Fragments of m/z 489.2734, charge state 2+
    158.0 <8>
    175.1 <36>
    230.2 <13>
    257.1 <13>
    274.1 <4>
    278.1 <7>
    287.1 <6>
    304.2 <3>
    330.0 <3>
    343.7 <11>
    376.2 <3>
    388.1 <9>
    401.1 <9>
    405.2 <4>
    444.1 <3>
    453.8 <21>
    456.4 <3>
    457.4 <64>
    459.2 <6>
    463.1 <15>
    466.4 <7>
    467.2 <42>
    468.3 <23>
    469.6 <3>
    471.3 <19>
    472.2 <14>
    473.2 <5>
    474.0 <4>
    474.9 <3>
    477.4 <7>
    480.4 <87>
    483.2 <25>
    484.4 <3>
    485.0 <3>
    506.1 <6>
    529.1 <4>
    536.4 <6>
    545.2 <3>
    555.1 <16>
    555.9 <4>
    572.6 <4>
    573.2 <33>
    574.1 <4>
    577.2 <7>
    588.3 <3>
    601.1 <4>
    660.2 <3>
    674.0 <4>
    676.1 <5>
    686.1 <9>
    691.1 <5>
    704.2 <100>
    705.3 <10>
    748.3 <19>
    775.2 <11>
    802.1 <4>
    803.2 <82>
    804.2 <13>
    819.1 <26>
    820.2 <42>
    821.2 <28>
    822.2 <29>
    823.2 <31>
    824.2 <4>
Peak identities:
- 704.2: b5
- 480.4: precursor-H2O++
- 175.1: y1
- 573.2: b4
- 472.2: b3
- 257.1: y2-NH3
- 705.3: b5 13C
- 401.1: b2
- 388.1: y3-NH3
- 158.0: y1-NH3
- 577.2: y5
- 287.1: b1
- 506.1: y4
- 473.2: b3 13C
- 574.1: b4 13C
- 405.2: y3
- 274.1: y2
- 545.2: a4
Sequence: [TMT6plex]-GNATMVR
Est. probability: 0.99
Calculated monoisotopic mass: 976.5327 Da
Precursor mass error: -0.5 ppm
Matched intensity: 36%
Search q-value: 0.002

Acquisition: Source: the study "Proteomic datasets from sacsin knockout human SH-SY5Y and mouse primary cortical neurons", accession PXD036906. The sample analysed here came from Mus musculus. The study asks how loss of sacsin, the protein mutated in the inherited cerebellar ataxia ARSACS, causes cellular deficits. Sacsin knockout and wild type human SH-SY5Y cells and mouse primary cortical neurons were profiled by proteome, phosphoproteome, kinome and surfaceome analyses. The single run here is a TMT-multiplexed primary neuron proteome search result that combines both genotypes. For digestion, trypsin was used. These are CID spectra. MS2 resolution: low (0.5 m/z tolerance).